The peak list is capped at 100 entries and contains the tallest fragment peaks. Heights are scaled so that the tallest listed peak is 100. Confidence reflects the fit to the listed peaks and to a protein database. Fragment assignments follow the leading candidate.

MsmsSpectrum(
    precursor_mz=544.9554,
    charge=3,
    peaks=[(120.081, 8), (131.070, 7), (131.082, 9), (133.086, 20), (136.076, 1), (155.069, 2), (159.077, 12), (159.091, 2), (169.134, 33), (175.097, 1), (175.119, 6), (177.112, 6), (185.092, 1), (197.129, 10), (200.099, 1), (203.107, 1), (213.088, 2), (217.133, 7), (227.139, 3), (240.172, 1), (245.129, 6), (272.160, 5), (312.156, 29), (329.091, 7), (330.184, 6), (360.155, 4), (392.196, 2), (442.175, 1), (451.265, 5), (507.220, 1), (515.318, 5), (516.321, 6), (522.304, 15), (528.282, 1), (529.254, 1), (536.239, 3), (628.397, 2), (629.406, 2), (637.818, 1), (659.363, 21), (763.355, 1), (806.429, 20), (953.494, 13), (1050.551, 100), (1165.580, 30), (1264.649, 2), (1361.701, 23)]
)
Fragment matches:
y1: 175.119
y3: 451.265
y4: 522.304
y5: 659.363
y5^2: 330.184
y6: 806.429
y7: 953.494
y8: 1050.551
y9: 1165.580
y10: 1264.649
y11: 1361.701
b2: 159.077
b3: 272.160
a2: 131.082
int. PV-CO: 169.134
int. DP-CO: 185.092
int. PV: 197.129
int. DP: 213.088
int. PF-CO: 217.133
int. PF: 245.129
int. PVD: 312.156
int. DPF: 360.155
int. PFF: 392.196
int. DPFF: 507.220
int. PFFH: 529.254
int. PFFHAY: 763.355
imm. F: 120.081
imm. Y: 136.076
Putative peptide: SAIPVDPFFHAYLR
P(correct): 99%
Other contenders: none
Modified residues: none
Chemical formula: C79H113N19O19
Error: -1.0 ppm
Explained intensity: 84%
Backbone bonds with an ion: 11 of 13
Peptide ends: one end was not made by the enzyme
Stretches of unproven order: S1-A2, Y12-L13

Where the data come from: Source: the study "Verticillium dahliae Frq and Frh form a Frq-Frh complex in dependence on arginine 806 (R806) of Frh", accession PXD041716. The sample was obtained from Verticillium dahliae JR2. Experimental condition: strain: JR2; material: mycelium; medium: simulated xylem medium; time: 2 days; extract: GFP pull-down eluate. Protease for the digest: trypsin. Recorded on Q Exactive HF. Peaks come from MaxQuant's processed lists, in which most multiply charged fragments are given as 1+.